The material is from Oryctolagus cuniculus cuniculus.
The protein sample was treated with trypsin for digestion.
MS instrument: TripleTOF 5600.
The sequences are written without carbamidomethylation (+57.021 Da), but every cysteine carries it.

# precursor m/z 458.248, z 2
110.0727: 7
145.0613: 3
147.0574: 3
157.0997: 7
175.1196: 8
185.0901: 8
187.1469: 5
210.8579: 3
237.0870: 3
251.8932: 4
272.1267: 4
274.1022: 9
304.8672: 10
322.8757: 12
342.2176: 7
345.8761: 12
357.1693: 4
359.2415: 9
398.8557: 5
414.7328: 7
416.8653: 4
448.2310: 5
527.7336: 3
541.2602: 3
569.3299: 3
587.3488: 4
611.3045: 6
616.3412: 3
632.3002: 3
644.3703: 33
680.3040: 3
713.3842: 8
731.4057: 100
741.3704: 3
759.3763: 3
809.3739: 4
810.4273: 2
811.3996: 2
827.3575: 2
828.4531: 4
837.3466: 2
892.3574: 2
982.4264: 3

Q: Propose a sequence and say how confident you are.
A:
#1 SPSGEVAIR (almost certain)

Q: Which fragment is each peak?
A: y7 (731.4057) | y6 (644.3703) | int. SGE (274.1022) | y3 (359.2415) | b2 (185.0901) | y1 (175.1196) | y7-18 (713.3842) | a2 (157.0997) | y3-17 (342.2176) | y8^2 (414.7328) | y8 (828.4531) | b3 (272.1267) | y5 (587.3488) | int. SG (145.0613) | int. PSGEVA (541.2602) | y5-18 (569.3299) | b8 (741.3704)

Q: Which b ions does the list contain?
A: b2, b3 and b8.

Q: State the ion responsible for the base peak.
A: m/z 731.4057 represents y7, namely the last 7 residues (SGEVAIR), charge 1+.

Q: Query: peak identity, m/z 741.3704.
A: Assignment for m/z 741.3704: b8, i.e. the first 8 residues (SPSGEVAI), charge 1+.

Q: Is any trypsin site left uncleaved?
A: It has none.